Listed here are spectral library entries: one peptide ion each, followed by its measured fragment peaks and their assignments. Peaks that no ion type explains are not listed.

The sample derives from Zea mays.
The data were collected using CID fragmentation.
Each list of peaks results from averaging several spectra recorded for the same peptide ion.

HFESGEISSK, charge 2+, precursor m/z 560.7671
234.14 13 y2
257.13 21 a2
285.14 17 b2
303.16 5 y3-H2O
321.17 19 y3
396.16 27 b3-H2O
403.14 5 int ESGE
414.17 13 b3
434.26 9 y4
501.20 9 b4
540.22 6 b5-H2O
551.76 23 precursor-H2O++
552.25 15 precursor-NH3++
558.22 24 b5
563.29 5 y5
620.31 6 y6
659.26 19 a6
687.26 76 b6
707.35 23 y7
772.36 15 a7
800.34 40 b7
818.39 8 y8-H2O
819.38 13 y8-NH3
836.39 100 y8
869.36 24 b8-H2O
887.38 12 b8
888.37 5 b8 isotope
965.46 6 y9-H2O
974.41 9 b9
983.46 79 y9
Confidence: 99%

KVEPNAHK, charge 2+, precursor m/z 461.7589
266.15 4 y2-H2O
284.17 14 y2
339.19 10 b3-H2O
340.18 10 b3-NH3
355.20 10 y3
356.21 4 y3 isotope
357.21 17 b3
388.70 9 b7++
397.70 6 y7++
412.18 5 int EPNA
420.19 4 int PNAH
453.24 33 precursor-NH3++
453.73 5 precursor-NH3++ isotope
469.24 10 y4
566.29 91 y5
611.35 6 a6
639.33 12 b6
677.32 53 y6-H2O
695.34 100 y6
748.40 15 a7
758.38 5 b7-H2O
776.39 23 b7
794.40 80 y7
Confidence: 99%